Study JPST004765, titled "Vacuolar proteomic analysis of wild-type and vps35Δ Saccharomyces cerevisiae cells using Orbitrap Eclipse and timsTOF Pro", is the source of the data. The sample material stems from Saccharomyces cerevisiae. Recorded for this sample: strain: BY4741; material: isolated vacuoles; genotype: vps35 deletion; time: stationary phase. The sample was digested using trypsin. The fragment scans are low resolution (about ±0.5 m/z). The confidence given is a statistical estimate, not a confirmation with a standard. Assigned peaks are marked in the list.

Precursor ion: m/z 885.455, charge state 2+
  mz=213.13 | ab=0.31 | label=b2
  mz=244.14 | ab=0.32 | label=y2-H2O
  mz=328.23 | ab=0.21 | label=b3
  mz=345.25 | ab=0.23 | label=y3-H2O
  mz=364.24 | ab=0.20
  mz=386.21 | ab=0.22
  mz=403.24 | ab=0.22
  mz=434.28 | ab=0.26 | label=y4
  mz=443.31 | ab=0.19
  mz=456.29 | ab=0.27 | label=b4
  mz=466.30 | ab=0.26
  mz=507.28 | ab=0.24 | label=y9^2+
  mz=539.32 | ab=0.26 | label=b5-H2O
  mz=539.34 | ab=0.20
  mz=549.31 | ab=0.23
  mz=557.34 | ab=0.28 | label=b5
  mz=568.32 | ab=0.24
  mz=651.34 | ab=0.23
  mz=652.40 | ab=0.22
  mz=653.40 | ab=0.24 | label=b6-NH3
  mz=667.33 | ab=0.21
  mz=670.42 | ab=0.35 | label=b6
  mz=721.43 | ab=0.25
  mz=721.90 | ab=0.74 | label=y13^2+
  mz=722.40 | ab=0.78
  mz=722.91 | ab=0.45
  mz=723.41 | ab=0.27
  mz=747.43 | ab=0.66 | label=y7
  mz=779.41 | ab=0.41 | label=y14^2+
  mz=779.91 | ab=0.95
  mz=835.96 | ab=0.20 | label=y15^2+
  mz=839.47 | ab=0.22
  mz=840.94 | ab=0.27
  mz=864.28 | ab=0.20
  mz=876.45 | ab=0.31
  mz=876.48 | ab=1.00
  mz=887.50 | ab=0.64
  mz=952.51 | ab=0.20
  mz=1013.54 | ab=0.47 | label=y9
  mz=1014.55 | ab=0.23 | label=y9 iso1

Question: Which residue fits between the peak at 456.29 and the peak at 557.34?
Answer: Spacing 101.05 -> threonine (T), residue mass 101.05.

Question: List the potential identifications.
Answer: VLDQTISHEAELATSR
Confidence: 99%

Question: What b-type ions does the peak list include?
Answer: b2, b3, b4, b5 and b6.

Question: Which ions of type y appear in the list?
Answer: y4, y7, y9, y13, y14 and y15.